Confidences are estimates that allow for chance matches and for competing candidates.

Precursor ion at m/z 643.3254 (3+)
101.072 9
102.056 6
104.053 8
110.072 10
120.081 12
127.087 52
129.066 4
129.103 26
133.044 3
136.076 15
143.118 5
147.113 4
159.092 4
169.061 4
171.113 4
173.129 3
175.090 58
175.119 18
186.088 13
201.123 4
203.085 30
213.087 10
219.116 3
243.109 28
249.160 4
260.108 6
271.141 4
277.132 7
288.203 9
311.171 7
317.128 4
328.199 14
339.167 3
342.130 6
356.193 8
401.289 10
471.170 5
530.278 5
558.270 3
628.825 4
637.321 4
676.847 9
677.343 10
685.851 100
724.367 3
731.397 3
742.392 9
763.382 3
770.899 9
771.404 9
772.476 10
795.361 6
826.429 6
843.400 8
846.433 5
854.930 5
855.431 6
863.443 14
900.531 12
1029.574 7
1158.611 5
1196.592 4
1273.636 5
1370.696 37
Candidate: AMGQGLPDEEQ[+0.9840]EKLLRI 90%
Chemical formula: C82H138N22O29S; Error: -9.2 ppm; Explained intensity: 52%; Backbone bonds with an ion: 11 of 16; From protein: Ribosomal biogenesis protein LAS1L (LAS1L, Q9Y4W2); Protein positions: 487-503; Observed mass: 1926.954 Da
Fragment annotation: y11 2+ = 685.851; a2 = 175.090; y11 = 1370.696; b2 = 203.085; y15 2+ = 863.443; y7 = 900.531; y11-NH3 2+ = 677.343; y3 = 401.289; y2 = 288.203; y13 2+ 13C = 771.404; y12 2+ = 742.392; y11-H2O 2+ = 676.847; y13 2+ = 770.899; M immonium = 104.053; y8 = 1029.574; y15-NH3 2+ 13C = 855.431; y14-NH3 2+ = 826.429; b3 = 260.108; y15-NH3 2+ = 854.930; y9 = 1158.611; y10 = 1273.636; p-H2O 3+ = 637.321; y10-NH3 2+ = 628.825; b6 = 558.270

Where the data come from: Biological source: Homo sapiens. Conditions of this sample: extract: K-GG peptide immunoprecipitation. The peptide ions were fragmented by HCD.